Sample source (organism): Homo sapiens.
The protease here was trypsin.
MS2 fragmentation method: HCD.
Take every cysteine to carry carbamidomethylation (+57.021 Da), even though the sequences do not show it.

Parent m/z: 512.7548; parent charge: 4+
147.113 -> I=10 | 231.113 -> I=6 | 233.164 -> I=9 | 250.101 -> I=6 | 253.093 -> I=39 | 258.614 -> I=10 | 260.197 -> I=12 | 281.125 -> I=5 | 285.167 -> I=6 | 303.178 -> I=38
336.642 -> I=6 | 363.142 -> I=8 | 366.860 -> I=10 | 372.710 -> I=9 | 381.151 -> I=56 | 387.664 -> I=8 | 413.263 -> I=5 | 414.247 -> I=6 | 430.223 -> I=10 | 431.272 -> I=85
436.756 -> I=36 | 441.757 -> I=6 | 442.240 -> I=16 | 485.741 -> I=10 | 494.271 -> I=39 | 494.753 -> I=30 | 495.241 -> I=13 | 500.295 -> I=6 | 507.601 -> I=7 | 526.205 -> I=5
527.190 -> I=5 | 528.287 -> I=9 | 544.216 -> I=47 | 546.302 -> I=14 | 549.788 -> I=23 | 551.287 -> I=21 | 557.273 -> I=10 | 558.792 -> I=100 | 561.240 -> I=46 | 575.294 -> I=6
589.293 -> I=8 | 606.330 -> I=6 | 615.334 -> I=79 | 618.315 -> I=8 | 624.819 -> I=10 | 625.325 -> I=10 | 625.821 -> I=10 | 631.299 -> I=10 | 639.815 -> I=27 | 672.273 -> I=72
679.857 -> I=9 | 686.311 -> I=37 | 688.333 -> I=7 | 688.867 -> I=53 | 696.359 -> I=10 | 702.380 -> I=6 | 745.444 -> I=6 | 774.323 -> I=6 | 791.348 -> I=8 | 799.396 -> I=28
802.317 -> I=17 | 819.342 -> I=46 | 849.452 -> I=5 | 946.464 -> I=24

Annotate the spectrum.
y(1) +K (147.113), y(3) +QR (431.272), y(4) +N[Deamidated] (546.302), y(7) 2+ +AVR (436.756), y(8) 2+ +D (494.271), y(9) 2+ +E (558.792), y(10) 2+ +L (615.334), y(11) 2+ +F (688.867), b(2) +DH (253.093), b(3) +Q (381.151), b(4) +Y (544.216), b(5) +Q (672.273), b(5) 2+ (336.642), b(6) +F (819.342), y(3)-H2O (413.263), y(3)-NH3 (414.247), y(4)-H2O (528.287), y(9)-H2O 2+ (549.788), y(10)-H2O 2+ (606.330), y(11)-H2O 2+ (679.857), b(3)-H2O (363.142), b(4)-H2O (526.205), b(4)-NH3 (527.190), b(6)-NH3 (802.317), a(6) (791.348), internal QR (285.167), internal DAVR (442.240)

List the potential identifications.
  DHQYQFLEDAVRN[Deamidated]QRK [near certain, 98%]

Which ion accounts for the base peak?
The signal at m/z 558.792 corresponds to y(9) 2+, namely the last 9 residues (EDAVRNQRK), charge 2+.

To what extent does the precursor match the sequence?
The calculated m/z is 512.7541, so the error is +1.4 ppm.

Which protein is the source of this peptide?
Transcription intermediary factor 1-beta (TRIM28, Q13263), residues 239 to 254.